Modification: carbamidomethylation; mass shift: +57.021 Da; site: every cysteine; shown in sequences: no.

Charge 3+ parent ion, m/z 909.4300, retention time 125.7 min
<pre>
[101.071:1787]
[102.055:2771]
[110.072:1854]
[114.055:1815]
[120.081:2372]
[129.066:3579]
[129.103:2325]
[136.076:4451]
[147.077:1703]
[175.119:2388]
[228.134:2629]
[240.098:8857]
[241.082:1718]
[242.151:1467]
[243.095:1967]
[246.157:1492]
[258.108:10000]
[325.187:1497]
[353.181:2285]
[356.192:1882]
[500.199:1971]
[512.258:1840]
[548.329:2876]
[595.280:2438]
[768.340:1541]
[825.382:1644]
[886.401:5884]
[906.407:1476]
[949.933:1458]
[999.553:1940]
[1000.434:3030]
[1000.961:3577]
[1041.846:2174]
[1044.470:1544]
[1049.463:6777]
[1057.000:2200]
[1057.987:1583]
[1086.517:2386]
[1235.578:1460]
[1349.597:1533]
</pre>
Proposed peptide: EQINQLTSYIDASNVYGSTEHEAR with an M+1 precursor
Confidence: 90%
Chemical formula: C115H177N33O44
Protein: Peroxidasin homolog (PXDN, Q92626)
Protein's organism: Homo sapiens
Measured neutral mass: 2725.268 Da (M+1 peak)
Order not fixed by the main ion series: E1-Q2, I3-Q5, L6-T7, Y9-I10, D11-A12, S13-V15, G17-E20, H21-E22
Annotation:
101.07: Imm-Q
102.06: a1
110.07: Imm-H
136.08: Imm-Y
175.12: y1
228.13: int. IN
240.10: b2-18
241.08: b2-17
242.15: int. QI
246.16: y2
258.11: b2
353.18: b3-18
356.19: int. QIN
512.26: y4
595.28: b5-18
768.34: y14(2+)
886.40: y8
906.41: y16(2+)
949.93: y17(2+)
1049.46: y9
1057.00: y19(2+)
1349.60: y12

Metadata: The specimen is from Homo sapiens. Experimental condition: material: prostate tissue, FFPE radical prostatectomy; method: Super-SILAC spike-in standard, Q Exactive; extract: whole cell protein extract, FASP digest, SAX fractionation. Digestion was done with trypsin. Fragmented by HCD.